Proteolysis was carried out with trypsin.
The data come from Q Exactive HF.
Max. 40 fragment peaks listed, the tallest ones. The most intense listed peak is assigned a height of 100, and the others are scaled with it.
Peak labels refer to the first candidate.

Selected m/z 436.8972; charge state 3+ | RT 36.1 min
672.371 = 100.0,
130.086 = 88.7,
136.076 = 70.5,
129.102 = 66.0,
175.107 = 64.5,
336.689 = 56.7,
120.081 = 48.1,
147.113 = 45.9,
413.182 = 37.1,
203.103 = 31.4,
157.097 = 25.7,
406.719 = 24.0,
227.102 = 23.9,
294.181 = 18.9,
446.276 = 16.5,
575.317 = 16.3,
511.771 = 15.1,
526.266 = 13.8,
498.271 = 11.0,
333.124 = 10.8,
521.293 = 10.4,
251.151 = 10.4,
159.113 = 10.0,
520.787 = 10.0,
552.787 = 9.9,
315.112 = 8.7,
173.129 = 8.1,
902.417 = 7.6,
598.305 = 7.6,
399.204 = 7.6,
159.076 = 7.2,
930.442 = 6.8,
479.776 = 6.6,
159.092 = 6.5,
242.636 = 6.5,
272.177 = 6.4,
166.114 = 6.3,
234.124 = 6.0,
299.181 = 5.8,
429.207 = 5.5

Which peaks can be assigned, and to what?
130.086 y1-NH3
136.076 immonium Y
129.102 y1-H2O
120.081 immonium F
147.113 y1
294.181 y2
251.151 b2
902.417 b7
598.305 y9++
399.204 y9+++
930.442 y7

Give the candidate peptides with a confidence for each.
1) LHKYMDNIFK, probability 0.99